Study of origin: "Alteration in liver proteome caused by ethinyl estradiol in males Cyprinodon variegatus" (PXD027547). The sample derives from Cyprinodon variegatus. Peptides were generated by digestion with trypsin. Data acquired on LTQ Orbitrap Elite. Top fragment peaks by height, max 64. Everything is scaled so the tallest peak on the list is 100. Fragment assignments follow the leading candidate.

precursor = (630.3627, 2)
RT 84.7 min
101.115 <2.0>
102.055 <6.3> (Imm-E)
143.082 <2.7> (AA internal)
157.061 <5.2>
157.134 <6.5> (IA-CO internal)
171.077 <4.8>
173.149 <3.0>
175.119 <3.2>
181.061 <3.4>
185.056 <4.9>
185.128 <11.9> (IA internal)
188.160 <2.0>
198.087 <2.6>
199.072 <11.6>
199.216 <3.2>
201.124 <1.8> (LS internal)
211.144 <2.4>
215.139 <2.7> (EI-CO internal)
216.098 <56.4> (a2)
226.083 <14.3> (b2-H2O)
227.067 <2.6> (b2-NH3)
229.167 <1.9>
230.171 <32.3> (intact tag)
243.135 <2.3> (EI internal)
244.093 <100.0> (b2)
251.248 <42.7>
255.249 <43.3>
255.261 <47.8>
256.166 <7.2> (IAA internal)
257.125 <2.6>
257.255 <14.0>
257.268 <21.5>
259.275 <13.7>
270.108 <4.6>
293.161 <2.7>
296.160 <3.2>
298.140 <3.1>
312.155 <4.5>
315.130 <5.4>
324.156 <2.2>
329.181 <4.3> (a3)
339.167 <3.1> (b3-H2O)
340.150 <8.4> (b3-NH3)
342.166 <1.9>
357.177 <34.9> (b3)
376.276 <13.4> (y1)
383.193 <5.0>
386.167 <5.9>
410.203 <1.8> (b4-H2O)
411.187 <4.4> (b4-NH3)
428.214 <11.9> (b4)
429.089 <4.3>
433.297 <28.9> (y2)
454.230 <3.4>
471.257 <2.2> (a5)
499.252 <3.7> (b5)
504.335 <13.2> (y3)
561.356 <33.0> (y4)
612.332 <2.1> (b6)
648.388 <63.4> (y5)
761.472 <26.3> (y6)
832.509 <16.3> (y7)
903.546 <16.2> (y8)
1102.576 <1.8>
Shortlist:
#1 NEIAALSGAGK(+229.16) [very high, 99%]
Theoretical neutral mass: 1258.7084 Da | Precursor mass error: +1.9 ppm | Intensity explained: 65% | Cleavages seen: 9 of 10 | Measured neutral mass: 1258.711 Da | Residues the ladder does not order: N1-E2